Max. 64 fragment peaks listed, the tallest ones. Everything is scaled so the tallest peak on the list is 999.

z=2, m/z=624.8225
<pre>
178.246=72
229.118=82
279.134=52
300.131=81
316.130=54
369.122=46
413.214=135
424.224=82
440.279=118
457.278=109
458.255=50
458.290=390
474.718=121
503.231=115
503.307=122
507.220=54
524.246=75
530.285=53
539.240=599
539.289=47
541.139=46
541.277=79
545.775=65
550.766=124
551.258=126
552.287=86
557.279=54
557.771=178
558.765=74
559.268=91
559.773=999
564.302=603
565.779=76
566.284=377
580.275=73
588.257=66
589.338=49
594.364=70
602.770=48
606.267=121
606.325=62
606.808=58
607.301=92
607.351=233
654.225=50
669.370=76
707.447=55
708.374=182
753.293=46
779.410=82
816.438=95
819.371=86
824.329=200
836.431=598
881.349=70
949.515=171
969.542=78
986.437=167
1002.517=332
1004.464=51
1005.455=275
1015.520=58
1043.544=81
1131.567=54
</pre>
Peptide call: GNQIGAKFWEV
ID confidence: very strong, 99%
PTMs: none; Chemical formula: C58H85N15O16; Monoisotopic mass: 1247.6299 Da; Precursor error: +0.5 ppm; Measured neutral mass: 1247.630 Da; Stretches of unproven order: G1-N2
Fragment assignments: 836.431 = y(7) | 566.284 = b(10)^2 | 1002.517 = b(9) | 708.374 = y(5) | 557.771 = b(10)-NH3^2 | 949.515 = y(8) | 413.214 = b(4) | 816.438 = b(8) | 229.118 = y(2)-H2O | 779.410 = y(6) | 300.131 = b(3) | 541.277 = b(6) | 669.370 = b(7) | 524.246 = b(6)-NH3 | 580.275 = y(4) | 557.279 = b(10)-H2O^2 | 1131.567 = b(10) | 530.285 = y(9)-H2O^2 | 539.289 = y(9)^2

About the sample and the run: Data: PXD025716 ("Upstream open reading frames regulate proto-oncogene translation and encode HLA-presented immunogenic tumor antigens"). Sample origin: Homo sapiens. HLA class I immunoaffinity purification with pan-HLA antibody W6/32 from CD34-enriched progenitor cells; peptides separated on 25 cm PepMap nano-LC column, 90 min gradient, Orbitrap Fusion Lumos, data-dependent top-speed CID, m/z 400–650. Sample conditions: material: CD34-enriched hematopoietic progenitor cells from mobilized blood; clinical group: benign (no hematological malignancy); extract: HLA class I peptides (W6/32 immunoaffinity); method: nano-LC-MS/MS, Orbitrap Fusion Lumos, CID, positive. Protease: none. Fragmentation technique: CID.